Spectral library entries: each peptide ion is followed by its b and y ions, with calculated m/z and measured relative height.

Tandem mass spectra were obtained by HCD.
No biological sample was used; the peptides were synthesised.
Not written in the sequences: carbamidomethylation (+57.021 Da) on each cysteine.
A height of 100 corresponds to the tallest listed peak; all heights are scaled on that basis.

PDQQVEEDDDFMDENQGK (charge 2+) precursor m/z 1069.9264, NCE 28
469.204|100 [b4+] 568.273|98 [b5+] 341.146|67 [b3+]
1571.580|64 [y13+] 690.305|49 [y6+] 1313.495|46 [y11+]
575.278|44 [y5+] 968.414|42 [y8+] 697.315|41 [b6+]
1442.538|40 [y12+] 446.236|39 [y4+] 821.346|39 [y7+]
1083.441|32 [y9+] 1198.468|31 [y10+] 826.358|27 [b7+]
204.134|23 [y2+] 941.385|23 [b8+] 1670.649|22 [y14+]
1171.439|19 [b10+] 963.887|18 [y16++] 332.193|17 [y3+]
1056.412|16 [b9+] 213.087|14 [b2+] 1318.507|9 [b11+]
1449.547|9 [b12+] 1564.574|8 [b13+] 147.113|5 [y1+]
1798.707|4 [y15+] 786.294|2 [y13++] 899.857|2 [y15++]
1693.617|2 [b14+]

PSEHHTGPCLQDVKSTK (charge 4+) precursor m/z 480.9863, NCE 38
335.193|100 [y3+] 463.287|66 [y4+] 147.113|62 [y1+]
502.206|54 [b9++] 677.383|47 [y6+] 373.664|46 [b7++]
562.356|35 [y5+] 422.191|34 [b8++] 248.160|30 [y2+]
451.194|27 [b4+] 746.322|23 [b7+] 805.441|23 [y7+]
281.682|19 [y5++] 185.092|17 [b2+] 314.135|15 [b3+]
918.525|14 [y8+] 558.748|13 [b10++] 588.253|11 [b5+]
294.630|10 [b5++] 1078.556|9 [y9+] 680.291|8 [b12++]
689.300|8 [b6+] 588.308|7 [y10++] 232.147|6 [y4++]
539.782|5 [y9++] 616.819|4 [y11++] 622.777|4 [b11++]

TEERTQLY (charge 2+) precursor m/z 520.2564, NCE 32
745.348|100 [b6+] 809.415|59 [y6+] 182.081|58 [y1+]
858.432|31 [b7+] 231.098|28 [b2+] 295.165|15 [y2+]
373.177|13 [b6++] 617.289|13 [b5+] 938.458|12 [y7+]
516.241|11 [b4+] 680.373|9 [y5+] 429.719|3 [b7++]
360.140|1 [b3+] 405.211|1 [y6++]

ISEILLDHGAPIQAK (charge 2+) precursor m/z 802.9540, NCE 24
1049.574|100 [y10+] 556.345|80 [y5+] 936.490|53 [y9+]
821.463|44 [y8+] 684.404|42 [y7+] 443.250|38 [b4+]
746.412|29 [y14++] 1162.658|28 [y11+] 330.166|27 [b3+]
218.150|26 [y2+] 638.375|25 [y12++] 702.896|23 [y13++]
581.833|22 [y11++] 1259.699|21 [b12+] 921.504|20 [b8+]
346.208|19 [y3+] 1387.758|19 [b13+] 147.113|13 [y1+]
627.382|13 [y6+] 784.445|13 [b7+] 669.418|11 [b6+]
1458.795|10 [b14+] 978.525|9 [b9+] 729.901|8 [b14++]
694.383|7 [b13++] 525.285|6 [b10++] 201.123|4 [b2+]
1275.742|4 [y12+] 459.293|3 [y4+] 1146.615|3 [b11+]
411.235|2 [y8++] 468.749|2 [y9++] 573.811|2 [b11++]
1404.785|2 [y13+] 630.353|1 [b12++]

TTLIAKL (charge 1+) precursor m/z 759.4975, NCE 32
316.187|100 [b3+] 260.197|65 [y2+] 331.234|62 [y3+]
429.271|56 [b4+] 203.103|29 [b2+] 444.318|25 [y4+]
500.308|21 [b5+] 557.402|12 [y5+] 628.403|4 [b6+]
658.450|4 [y6+]

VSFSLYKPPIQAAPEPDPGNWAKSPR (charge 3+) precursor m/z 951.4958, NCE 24
506.770|100 [y9++] 725.857|67 [y13++] 1014.518|57 [y19++]
612.810|43 [y11++] 1450.707|38 [y13+] 1012.532|29 [y9+]
1224.612|29 [y11+] 1402.773|24 [b13+] 666.372|14 [b12++]
761.376|14 [y14++] 534.292|10 [b5+] 697.356|10 [b6+]
701.890|10 [b13++] 1078.566|10 [y20++] 1160.098|10 [y21++]
1840.948|10 [b17+] 825.451|5 [b7+] 1132.640|5 [b10+]

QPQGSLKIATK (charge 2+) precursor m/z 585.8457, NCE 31
248.160|100 [y2+] 319.198|97 [y3+] 817.514|90 [y8+]
147.113|77 [y1+] 945.573|70 [y9+] 432.282|53 [y4+]
521.816|53 [y10++] 560.377|46 [y5+] 473.290|38 [y9++]
673.461|36 [y6+] 760.493|29 [y7+] 512.793|25 [b10++]
226.119|18 [b2+] 409.261|12 [y8++] 354.177|10 [b3+]
1024.579|4 [b10+]

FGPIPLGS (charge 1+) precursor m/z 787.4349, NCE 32
373.208|100 [y4+] 302.150|24 [b3+] 415.234|9 [b4+]
276.155|7 [y3+] 625.371|6 [b6+] 512.287|4 [b5+]
583.345|4 [y6+] 682.392|3 [b7+]

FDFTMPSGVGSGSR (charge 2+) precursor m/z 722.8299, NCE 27
803.401|100 [y9+] 934.441|14 [y10+] 1035.489|11 [y11+]
263.103|8 [b2+] 511.219|8 [b4+] 402.204|5 [y9++]
463.226|5 [y5+] 410.171|4 [b3+] 467.724|4 [y10++]
642.259|4 [b5+] 706.348|4 [y8+] 619.316|2 [y7+]
1182.557|2 [y12+] 562.294|1 [y6+] 591.782|1 [y12++]

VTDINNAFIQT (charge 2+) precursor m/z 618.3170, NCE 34
120.066|100 [y1+] 248.124|100 [y2+] 201.123|83 [b2+]
316.150|68 [b3+] 728.357|66 [b7+] 657.320|44 [b6+]
543.277|29 [b5+] 875.426|29 [b8+] 429.234|17 [b4+]
361.208|15 [y3+]